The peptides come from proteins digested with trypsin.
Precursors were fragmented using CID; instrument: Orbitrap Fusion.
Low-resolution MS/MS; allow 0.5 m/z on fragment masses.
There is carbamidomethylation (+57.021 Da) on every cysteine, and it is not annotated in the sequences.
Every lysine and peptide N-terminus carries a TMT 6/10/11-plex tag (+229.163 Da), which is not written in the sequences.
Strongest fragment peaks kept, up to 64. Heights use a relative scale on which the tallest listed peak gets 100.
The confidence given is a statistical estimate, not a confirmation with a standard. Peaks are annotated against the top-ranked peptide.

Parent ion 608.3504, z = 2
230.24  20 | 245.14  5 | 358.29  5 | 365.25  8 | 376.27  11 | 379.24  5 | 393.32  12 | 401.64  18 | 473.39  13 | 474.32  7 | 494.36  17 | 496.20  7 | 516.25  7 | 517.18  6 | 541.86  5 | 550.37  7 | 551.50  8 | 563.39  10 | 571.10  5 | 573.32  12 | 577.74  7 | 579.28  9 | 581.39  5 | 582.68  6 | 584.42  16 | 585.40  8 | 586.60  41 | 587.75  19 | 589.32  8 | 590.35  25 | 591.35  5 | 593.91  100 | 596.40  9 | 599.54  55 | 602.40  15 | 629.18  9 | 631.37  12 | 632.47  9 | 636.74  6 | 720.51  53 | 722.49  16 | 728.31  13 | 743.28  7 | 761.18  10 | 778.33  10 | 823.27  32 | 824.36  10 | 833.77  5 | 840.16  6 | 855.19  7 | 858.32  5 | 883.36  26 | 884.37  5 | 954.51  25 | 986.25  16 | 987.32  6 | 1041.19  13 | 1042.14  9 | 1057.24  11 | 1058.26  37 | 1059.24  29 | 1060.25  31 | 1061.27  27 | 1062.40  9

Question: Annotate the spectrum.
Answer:
mz,ion
599.54,p-H2O++
720.51,b4+
823.27,y7+
883.36,b5+
954.51,b6+
494.36,b2+
722.49,y6+
393.32,b1+
824.36,y7+ isotope
579.28,a3+
365.25,a1+
589.32,b3-H2O+
496.20,y4+
884.37,b5+ isotope
245.14,y2-NH3+

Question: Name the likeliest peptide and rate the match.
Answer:
1. YTILYASR (very high, 99%)